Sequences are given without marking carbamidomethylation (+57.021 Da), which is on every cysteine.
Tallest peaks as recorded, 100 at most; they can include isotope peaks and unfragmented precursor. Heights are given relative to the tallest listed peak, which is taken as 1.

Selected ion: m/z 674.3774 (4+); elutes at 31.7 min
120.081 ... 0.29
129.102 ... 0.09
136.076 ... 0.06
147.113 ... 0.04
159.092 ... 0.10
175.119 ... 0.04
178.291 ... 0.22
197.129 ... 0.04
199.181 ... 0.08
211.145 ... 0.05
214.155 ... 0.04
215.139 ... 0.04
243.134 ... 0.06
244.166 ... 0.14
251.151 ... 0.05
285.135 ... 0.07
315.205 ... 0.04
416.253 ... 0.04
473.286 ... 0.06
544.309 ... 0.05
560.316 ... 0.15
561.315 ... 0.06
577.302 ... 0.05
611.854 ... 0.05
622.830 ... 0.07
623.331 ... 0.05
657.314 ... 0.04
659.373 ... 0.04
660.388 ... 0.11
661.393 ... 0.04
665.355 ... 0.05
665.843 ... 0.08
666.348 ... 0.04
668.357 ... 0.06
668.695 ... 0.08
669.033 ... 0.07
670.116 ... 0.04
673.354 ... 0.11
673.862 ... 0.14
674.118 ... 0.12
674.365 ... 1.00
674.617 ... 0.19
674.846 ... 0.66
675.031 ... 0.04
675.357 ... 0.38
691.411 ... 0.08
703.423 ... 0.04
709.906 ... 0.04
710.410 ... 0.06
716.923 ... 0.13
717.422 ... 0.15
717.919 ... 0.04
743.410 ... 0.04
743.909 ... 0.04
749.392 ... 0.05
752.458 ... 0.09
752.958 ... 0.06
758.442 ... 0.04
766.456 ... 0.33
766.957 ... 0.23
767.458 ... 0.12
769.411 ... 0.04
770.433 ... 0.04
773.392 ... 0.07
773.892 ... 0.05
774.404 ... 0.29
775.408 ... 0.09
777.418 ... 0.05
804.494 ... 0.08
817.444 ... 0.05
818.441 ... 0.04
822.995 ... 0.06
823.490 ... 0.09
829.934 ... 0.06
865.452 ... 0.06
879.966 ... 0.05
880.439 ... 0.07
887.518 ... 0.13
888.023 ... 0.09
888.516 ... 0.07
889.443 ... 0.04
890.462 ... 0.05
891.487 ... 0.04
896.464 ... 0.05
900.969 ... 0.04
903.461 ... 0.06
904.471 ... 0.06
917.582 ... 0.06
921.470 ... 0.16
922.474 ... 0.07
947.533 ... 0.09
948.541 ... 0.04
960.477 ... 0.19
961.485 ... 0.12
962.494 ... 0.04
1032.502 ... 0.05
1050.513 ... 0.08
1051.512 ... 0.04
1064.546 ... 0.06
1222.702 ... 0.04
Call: LLDFIKHNQLPLVIEFTEQTAPK
Estimated probability: 99%
Modifications: none
Molecular formula: C126H200N30O35
Calculated monoisotopic mass: 2693.4792 Da
Error: +0.5 ppm
Intensity explained: 35%
Bond coverage: 12 of 22
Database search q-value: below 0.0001
Species: Mus musculus
Ion assignments: 120.081 (immonium F), 129.102 (y1-H2O), 147.113 (y1), 199.181 (a2), 244.166 (y2), 315.205 (y3), 416.253 (y4), 544.309 (y5), 611.854 (b10^2+), 622.830 (y11-H2O^2+), 623.331 (y11-H2O^2+ M+1), 660.388 (b11^2+), 670.116 (p-NH3^4+), 716.923 (b12^2+), 717.422 (b12^2+ M+1), 717.919 (b12^2+ M+2), 766.456 (b13^2+), 766.957 (b13^2+ M+1), 767.458 (b13^2+ M+2), 774.404 (y7), 775.408 (y7 M+1), 822.995 (b14^2+), 823.490 (b14^2+ M+1), 887.518 (b15^2+), 888.023 (b15^2+ M+1), 903.461 (y8-H2O), 904.471 (y8-H2O M+1), 921.470 (y8), 922.474 (y8 M+1), 1032.502 (y9-H2O), 1050.513 (y9), 1051.512 (y9 M+1), 1222.702 (b10)

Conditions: Sample source (organism): Mus musculus. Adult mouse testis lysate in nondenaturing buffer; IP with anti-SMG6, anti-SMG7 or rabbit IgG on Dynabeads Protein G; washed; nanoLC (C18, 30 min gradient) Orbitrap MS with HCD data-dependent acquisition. Conditions of this sample: material: chromatoid body from testis; genotype: Smg6 germ-cell conditional knockout (Ngn3-Cre); extract: DDX4 immunoprecipitation (chromatoid body isolation). Proteolysis: trypsin. Run on LTQ Orbitrap Elite, fragmented with HCD.